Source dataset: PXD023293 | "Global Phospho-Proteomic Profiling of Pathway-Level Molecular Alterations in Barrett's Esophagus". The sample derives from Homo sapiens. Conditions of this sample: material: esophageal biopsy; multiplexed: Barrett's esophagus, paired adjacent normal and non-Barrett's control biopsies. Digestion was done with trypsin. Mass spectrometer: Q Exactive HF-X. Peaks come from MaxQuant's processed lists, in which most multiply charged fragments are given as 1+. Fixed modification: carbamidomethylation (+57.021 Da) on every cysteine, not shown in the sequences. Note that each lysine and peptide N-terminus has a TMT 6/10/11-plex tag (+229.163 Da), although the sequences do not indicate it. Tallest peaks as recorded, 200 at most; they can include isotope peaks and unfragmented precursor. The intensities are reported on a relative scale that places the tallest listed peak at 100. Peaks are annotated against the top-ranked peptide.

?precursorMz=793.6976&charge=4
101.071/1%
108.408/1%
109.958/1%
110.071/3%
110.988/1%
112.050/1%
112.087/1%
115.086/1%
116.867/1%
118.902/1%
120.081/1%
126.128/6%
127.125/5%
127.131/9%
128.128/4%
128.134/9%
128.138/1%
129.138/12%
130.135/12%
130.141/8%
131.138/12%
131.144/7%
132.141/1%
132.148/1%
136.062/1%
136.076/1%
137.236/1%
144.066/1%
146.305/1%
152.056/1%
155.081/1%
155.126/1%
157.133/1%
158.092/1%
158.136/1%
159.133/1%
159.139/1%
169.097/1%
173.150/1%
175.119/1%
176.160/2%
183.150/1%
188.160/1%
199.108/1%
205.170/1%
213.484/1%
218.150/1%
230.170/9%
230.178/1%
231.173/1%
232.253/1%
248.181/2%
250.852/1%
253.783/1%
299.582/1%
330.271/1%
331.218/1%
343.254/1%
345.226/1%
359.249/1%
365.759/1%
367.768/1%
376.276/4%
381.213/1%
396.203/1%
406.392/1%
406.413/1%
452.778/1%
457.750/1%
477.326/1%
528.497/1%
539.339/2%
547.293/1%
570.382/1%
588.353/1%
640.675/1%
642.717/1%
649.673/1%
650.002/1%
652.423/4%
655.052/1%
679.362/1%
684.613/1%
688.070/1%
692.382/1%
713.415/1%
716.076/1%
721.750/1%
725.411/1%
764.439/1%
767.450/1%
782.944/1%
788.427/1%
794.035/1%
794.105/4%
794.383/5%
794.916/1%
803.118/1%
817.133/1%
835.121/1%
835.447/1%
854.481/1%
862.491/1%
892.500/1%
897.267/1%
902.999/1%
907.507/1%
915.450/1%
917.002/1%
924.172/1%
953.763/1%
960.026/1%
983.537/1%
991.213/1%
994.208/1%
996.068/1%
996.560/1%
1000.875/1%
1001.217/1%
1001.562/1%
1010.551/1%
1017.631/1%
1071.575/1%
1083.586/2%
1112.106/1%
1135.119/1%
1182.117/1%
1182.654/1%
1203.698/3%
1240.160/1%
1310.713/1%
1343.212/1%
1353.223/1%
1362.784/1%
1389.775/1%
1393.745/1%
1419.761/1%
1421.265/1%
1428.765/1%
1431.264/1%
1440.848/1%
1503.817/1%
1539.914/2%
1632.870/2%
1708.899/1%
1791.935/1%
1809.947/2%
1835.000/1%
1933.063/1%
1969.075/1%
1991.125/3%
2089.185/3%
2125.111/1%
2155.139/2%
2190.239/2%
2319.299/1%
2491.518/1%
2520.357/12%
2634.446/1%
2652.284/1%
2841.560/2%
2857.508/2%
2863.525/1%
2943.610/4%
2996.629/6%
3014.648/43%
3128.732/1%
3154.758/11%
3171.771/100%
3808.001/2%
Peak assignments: 376.28 [y1 +K], 539.34 [y2 +Y], 652.42 [y3 +L], 767.45 [y4 +D], 854.48 [y5 +S], 1083.59 [y7 +TQ], 1182.65 [y8 +V], 1539.91 [y9 +K], 1969.08 [y12 +WNE], 2155.14 [y14 +GE], 2841.56 [y18], 331.22 [b1 +T], 547.29 [b3 +SE], 452.78 [b4++ +K], 1017.63 [b5 +L], 1203.70 [b7 +GE], 1389.78 [b8 +W], 1503.82 [b9 +N], 1632.87 [b10 +E], 2089.19 [b12 +KV], 2190.24 [b13 +T], 2520.36 [b16 +QSD], 359.25 [y1-NH3], 3171.77 [p], 101.07 [immonium Q], 136.08 [immonium Y], 230.17 [tag ion], 126.13 [reporter ion], 127.13 [reporter ion], 127.13 [reporter ion], 128.13 [reporter ion], 128.13 [reporter ion], 128.14 [reporter ion], 129.14 [reporter ion], 130.14 [reporter ion], 130.14 [reporter ion], 131.14 [reporter ion], 131.14 [reporter ion], 132.14 [reporter ion iso1], 132.15 [reporter ion iso1], 231.17 [tag ion iso1]
Suggested sequence: TSEKLGEWNEKVTQSDLYK
Certainty: very strong, 99%
Other candidates: none
Modified residues: only the fixed ones
Formula: C131[13C]16H235N29[15N]4O43
Precursor mass error: -0.7 ppm
Bonds covered: 16 of 18
Protein: Tumor protein D54 (TPD52L2, O43399)
Protein's organism: Homo sapiens
Measured neutral mass: 3170.761 Da
Order taken from the database: S2-E3, G6-E7